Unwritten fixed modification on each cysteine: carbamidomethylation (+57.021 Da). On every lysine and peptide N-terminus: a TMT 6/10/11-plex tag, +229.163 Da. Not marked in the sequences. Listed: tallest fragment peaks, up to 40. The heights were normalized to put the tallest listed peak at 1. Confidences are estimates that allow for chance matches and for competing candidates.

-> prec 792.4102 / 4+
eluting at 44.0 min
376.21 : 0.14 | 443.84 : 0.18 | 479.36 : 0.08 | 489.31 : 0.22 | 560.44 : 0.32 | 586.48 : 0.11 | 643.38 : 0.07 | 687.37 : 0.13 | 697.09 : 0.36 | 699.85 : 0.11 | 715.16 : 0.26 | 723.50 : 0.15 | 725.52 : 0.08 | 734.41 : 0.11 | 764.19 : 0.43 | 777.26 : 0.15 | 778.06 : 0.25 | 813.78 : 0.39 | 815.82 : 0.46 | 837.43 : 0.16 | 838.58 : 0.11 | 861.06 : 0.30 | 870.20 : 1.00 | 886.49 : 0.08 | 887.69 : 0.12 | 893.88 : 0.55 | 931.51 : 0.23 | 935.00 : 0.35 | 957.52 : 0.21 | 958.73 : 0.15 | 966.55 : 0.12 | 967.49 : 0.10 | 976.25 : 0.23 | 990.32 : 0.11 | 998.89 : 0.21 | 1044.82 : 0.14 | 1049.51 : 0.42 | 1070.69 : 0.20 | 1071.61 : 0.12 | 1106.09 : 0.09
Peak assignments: no assignments
Best candidate: unassigned
Neutral mass: 3165.612 Da

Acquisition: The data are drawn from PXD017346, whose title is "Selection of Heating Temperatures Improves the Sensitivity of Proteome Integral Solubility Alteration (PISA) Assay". The sample analysed here came from Homo sapiens. Recorded for this sample: material: cell line lysate. Protease: trypsin. Spectra from Orbitrap Fusion, fragmentation method CID. Expect fragment mass errors of up to 0.5 m/z.